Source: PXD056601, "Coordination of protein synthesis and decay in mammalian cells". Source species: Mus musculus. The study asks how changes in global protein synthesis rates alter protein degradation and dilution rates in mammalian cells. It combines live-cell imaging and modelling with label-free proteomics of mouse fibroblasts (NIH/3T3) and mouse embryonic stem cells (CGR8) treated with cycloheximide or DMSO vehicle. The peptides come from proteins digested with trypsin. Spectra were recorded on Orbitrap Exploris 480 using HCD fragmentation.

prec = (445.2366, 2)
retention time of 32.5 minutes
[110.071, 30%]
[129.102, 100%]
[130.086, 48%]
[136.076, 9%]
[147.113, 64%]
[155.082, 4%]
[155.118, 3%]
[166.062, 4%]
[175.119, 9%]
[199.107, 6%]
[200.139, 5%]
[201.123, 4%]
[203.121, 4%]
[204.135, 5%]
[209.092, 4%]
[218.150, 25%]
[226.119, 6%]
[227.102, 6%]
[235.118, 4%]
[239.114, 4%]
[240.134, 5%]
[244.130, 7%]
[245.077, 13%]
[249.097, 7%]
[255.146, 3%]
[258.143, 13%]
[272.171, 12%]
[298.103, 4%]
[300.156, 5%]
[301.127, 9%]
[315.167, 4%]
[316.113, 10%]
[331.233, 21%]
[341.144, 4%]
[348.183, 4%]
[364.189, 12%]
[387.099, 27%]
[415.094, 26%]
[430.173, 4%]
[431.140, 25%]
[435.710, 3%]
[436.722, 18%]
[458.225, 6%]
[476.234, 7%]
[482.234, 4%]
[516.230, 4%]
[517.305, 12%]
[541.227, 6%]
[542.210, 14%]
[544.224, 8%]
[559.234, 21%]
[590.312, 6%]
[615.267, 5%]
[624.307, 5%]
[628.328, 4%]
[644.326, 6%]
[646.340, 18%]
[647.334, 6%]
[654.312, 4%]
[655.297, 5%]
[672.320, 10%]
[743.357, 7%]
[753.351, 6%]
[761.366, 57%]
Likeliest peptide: KDEADLAK
Confidence: almost certain
Theoretical neutral mass: 888.4553 Da; Precursor error: +3.8 ppm; Bond coverage: 5 of 7; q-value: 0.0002; Protein match: ATP-dependent RNA helicase DHX29 (Dhx29, Q6PGC1); Position in protein: 1117-1124; Species: Mus musculus
Labelled peaks: 129.102 y1-H2O; 130.086 y1-NH3; 147.113 y1; 200.139 y2-H2O; 201.123 y2-NH3; 218.150 y2; 226.119 b2-H2O; 227.102 b2-NH3; 244.130 b2; 245.077 internal DE; 298.103 internal DEA-H2O; 300.156 internal ADL; 316.113 internal DEA; 331.233 y3; 431.140 internal DEAD; 436.722 precursor-NH3++; 541.227 b5-H2O; 542.210 b5-NH3; 559.234 b5; 628.328 y6-H2O; 644.326 a6; 646.340 y6; 654.312 b6-H2O; 655.297 b6-NH3; 672.320 b6; 743.357 b7; 761.366 y7